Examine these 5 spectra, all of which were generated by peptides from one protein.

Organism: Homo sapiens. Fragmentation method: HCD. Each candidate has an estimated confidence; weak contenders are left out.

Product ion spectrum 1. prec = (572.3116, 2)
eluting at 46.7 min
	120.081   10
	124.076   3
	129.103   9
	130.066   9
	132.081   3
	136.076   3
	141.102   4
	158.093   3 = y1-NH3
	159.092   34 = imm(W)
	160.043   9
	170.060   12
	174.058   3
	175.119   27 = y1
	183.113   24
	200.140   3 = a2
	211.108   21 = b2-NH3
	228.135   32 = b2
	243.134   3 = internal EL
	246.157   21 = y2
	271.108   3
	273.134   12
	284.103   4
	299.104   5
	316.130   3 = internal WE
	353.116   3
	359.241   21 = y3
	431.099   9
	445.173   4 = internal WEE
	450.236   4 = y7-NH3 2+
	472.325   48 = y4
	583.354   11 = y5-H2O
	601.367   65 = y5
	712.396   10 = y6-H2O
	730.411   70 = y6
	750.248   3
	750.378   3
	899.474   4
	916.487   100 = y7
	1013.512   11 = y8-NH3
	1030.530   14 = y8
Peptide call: INWEELLAR (almost certain)

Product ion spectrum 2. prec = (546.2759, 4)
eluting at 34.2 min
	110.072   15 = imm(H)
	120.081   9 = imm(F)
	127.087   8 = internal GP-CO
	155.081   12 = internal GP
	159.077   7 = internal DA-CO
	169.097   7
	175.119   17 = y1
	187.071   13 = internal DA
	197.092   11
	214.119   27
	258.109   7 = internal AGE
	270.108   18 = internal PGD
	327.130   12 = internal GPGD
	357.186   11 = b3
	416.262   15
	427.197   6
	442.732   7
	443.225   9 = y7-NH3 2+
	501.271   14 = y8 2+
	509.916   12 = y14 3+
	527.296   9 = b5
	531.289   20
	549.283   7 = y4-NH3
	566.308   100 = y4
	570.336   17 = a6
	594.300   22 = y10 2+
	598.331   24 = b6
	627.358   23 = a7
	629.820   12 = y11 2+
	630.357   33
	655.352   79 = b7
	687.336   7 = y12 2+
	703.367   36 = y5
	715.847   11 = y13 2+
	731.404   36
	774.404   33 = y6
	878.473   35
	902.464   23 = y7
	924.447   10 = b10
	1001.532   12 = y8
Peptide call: [Acetyl]-ASRLGAGPGDAGEVQAHPFFR (almost certain)

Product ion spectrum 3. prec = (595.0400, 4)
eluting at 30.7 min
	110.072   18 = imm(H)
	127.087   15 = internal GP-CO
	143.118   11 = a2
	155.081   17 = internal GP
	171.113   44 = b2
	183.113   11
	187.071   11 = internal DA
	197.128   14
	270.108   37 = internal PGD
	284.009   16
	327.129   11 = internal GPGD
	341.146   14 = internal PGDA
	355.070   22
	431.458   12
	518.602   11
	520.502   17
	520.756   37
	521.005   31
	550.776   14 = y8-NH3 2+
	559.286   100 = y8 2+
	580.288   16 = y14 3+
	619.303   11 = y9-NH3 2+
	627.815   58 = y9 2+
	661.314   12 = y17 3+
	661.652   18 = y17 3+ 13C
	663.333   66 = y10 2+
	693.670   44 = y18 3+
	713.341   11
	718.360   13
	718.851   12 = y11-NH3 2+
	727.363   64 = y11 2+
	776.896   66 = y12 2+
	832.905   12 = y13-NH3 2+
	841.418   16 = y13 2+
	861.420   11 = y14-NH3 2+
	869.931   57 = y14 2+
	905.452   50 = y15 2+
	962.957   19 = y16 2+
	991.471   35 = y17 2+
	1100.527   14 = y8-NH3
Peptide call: LGAGPGDAGEVQAHPFFRHIN[Deamidated]W (highly likely)

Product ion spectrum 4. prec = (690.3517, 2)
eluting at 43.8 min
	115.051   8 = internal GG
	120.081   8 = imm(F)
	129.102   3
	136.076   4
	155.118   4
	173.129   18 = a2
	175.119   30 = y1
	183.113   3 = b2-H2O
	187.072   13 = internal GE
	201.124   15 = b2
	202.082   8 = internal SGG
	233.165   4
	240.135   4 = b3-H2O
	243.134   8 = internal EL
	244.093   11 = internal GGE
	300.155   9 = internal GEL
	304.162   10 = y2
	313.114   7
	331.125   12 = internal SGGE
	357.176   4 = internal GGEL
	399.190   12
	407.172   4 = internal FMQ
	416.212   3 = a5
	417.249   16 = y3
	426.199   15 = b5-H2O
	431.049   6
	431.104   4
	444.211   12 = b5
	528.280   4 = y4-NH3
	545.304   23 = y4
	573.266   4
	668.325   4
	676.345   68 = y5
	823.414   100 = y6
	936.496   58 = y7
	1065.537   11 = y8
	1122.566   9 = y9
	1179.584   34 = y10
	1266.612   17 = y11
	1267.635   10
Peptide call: LSGGELFMQLER (almost certain)

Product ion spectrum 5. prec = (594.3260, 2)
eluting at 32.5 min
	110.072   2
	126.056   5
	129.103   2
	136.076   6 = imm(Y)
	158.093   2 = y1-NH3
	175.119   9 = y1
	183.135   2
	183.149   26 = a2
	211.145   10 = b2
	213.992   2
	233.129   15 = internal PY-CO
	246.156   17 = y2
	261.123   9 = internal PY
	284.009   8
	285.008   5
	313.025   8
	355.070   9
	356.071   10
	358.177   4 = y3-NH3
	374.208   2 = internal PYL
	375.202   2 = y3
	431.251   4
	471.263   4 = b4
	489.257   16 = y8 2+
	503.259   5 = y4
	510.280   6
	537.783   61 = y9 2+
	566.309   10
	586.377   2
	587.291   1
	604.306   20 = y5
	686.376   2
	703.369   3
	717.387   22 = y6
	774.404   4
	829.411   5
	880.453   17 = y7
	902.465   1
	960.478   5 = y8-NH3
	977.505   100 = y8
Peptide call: LPPYLTQEAR (almost certain)

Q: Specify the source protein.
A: Ribosomal protein S6 kinase beta-1 (RPS6KB1, P23443).

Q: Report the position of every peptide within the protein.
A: LSGGELFMQLER (175-186), LPPYLTQEAR (312-321), ASRLGAGPGDAGEVQAHPFFR (333-353), LGAGPGDAGEVQAHPFFRHINW (336-357), INWEELLAR (355-363).

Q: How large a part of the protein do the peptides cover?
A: 53/525 residues (10%).